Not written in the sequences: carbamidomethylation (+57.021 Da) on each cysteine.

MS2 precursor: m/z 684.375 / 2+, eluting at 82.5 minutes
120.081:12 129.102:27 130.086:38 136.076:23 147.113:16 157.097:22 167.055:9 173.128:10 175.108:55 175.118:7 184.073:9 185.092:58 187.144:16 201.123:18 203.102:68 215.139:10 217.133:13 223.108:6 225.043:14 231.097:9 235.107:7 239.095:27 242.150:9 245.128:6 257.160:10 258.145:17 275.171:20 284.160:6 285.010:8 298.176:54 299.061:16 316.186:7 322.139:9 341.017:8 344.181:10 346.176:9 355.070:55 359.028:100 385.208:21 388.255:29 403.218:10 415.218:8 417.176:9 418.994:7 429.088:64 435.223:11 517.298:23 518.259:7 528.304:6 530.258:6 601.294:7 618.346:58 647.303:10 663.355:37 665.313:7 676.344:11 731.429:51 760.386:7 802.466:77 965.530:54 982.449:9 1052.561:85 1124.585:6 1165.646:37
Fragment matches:
mz,ion
129.102,y1-H2O
130.086,y1-NH3
136.076,immonium Y
147.113,y1
173.128,int. LS-CO
175.108,a2
185.092,b2-H2O
187.144,int. TL-CO
201.123,int. LS
203.102,b2
215.139,int. TL
231.097,int. TE
235.107,int. YA
242.150,int. LQ
257.160,y2-H2O
258.145,y2-NH3
275.171,y2
298.176,b3-H2O
316.186,b3
322.139,int. SYA
344.181,int. ITE
385.208,b4-H2O
388.255,y3
403.218,b4
415.218,int. AITE
435.223,int. LSYA
517.298,y4
618.346,y5
731.429,y6
802.466,y7
965.530,y8
1052.561,y9
1165.646,y10
Rank 1: TTLSYAITELQK [0.99]
Modified residues: none; Calculated monoisotopic mass: 1366.7344 Da; Explained intensity: 65%; Bonds covered: 10 of 11; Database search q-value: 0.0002; Protein match: Prtase-like protein (A0A0F7SFV3); Position in protein: 129-140; Observed mass: 1366.735 Da; Order not shown by the fragments: none

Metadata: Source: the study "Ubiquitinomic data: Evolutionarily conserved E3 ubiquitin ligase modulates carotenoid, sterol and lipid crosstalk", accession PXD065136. Species of origin: Phaffia rhodozyma. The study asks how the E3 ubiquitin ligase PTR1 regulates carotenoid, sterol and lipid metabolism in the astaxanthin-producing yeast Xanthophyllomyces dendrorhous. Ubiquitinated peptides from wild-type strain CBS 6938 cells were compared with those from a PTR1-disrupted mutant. Sample conditions: strain: CBS 6938; genotype: wild type; material: cells; time: 12 h culture; extract: K-ε-GG ubiquitin remnant peptide enrichment. Proteins were proteolysed with trypsin. Tandem mass spectra were obtained on Q Exactive HF-X by means of HCD fragmentation.